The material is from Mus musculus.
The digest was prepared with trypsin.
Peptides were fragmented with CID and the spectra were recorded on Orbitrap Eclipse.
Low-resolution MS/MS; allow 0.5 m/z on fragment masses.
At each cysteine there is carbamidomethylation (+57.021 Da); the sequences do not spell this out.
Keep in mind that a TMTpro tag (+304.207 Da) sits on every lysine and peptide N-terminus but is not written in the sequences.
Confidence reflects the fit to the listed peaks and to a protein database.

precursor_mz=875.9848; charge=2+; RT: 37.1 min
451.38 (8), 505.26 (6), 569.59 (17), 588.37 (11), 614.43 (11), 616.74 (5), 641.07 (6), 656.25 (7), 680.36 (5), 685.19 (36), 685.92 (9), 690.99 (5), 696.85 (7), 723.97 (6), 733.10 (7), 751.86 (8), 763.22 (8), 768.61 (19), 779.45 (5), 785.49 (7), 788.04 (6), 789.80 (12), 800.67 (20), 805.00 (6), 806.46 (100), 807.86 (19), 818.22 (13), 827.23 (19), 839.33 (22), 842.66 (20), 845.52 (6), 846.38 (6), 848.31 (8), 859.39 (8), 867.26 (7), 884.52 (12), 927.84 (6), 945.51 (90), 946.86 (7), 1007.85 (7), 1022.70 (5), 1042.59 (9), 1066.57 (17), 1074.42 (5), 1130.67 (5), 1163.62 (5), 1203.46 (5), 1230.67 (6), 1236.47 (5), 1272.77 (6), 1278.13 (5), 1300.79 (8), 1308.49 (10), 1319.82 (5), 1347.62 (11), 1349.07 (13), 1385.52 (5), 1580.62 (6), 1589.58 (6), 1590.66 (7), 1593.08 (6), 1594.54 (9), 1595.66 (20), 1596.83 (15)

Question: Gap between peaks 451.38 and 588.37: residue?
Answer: Observed 136.99, residue mass 137.06, matched to histidine (H).

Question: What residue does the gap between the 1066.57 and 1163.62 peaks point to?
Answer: Subtraction gives 97.05, which matches the residue mass of proline (P) (97.05).

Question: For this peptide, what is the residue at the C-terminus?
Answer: K, that is, lysine.

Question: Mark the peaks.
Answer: y1+ +K 451.38; y2+ +H 588.37; y3+ +P 685.19; y5+ +PY 945.51; y9+ 1347.62; b2+ +VT 505.26; b5+ +GED 806.46; b7+ +PY 1066.57; b8+ +P 1163.62; y6-H2O+ 1042.59

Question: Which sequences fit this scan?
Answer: VTGEDPYPHK, secure, 99%

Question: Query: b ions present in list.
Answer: b2, b5, b7 and b8.

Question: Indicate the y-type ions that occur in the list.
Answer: y1, y2, y3, y5 and y9.

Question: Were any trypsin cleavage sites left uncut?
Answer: Zero.